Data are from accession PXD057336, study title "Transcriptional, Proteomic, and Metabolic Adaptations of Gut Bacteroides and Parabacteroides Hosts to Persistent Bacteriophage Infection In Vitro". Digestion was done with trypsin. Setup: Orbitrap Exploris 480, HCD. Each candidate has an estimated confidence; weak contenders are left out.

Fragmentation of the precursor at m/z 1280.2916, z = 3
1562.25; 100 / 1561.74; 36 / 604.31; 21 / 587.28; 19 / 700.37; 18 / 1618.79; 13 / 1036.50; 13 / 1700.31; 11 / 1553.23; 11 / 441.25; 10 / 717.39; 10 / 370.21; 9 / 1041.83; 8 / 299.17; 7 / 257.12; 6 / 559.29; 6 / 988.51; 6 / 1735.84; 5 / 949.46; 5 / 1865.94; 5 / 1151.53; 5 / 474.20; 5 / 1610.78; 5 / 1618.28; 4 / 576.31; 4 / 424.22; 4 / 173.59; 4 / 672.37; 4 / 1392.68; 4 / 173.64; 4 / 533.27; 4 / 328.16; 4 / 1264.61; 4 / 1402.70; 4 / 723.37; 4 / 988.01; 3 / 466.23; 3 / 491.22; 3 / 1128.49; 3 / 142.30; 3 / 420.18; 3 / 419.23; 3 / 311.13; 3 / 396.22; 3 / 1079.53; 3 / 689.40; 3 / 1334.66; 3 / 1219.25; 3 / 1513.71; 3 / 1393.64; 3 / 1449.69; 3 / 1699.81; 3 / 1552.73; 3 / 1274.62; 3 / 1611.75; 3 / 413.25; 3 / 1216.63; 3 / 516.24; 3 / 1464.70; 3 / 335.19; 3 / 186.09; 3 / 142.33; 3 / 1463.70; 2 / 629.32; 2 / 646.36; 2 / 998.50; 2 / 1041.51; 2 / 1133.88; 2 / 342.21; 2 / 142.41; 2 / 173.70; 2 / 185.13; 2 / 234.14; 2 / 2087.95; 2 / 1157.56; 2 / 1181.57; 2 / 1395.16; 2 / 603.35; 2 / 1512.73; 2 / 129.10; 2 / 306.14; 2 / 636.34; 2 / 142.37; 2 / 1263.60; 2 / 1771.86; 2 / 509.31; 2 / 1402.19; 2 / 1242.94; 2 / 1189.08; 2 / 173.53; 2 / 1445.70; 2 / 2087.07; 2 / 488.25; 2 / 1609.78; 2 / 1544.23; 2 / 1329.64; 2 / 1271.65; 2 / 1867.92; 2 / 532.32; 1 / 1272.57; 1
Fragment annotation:
234.14  y2 +SK
335.19  y3 +T
466.23  y4 +M
636.34  y6 +GI
723.37  y7 +S
949.46  y9 +PE
1036.50  y10 +S
1151.53  y11 +D
1264.61  y12 +I
1392.68  y13 +Q
1463.70  y14 +A
1610.78  y15 +F
1334.66  y24^2
1561.74  y28^2
1618.28  y29^2 +I
1699.81  y30^2 +Y
185.13  b2 +LA
299.17  b3 +N
370.21  b4 +A
441.25  b5 +A
604.31  b6 +Y
717.39  b7 +I
1402.19  b25^2
1445.70  b26^2 +S
129.10  y1-H2O
1552.73  y28-H2O^2
1553.23  y28-NH3^2
1609.78  y29-NH3^2
424.22  b5-NH3
587.28  b6-NH3
700.37  b7-NH3
342.21  a4
413.25  a5
576.31  a6
689.40  a7
1274.62  precursor-NH3^3
186.09  int. AN
257.12  int. QQ
306.14  int. AAY
328.16  int. ANAA
419.23  int. AAYI
1464.70  y14+i
1562.25  y28^2+i
1618.79  y29^2+i
Leading candidate: LANAAYIPQNDNTNKTDQQKFAQIDSPESGIMTSK - 99%
Modified residues: none
Chemical formula: C163H260N46O59S
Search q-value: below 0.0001
Precursor neutral mass: 3837.853 Da
Order taken from the database: L1-A2, P8-D11, N12-K20, P27-E28, G30-I31, S34-K35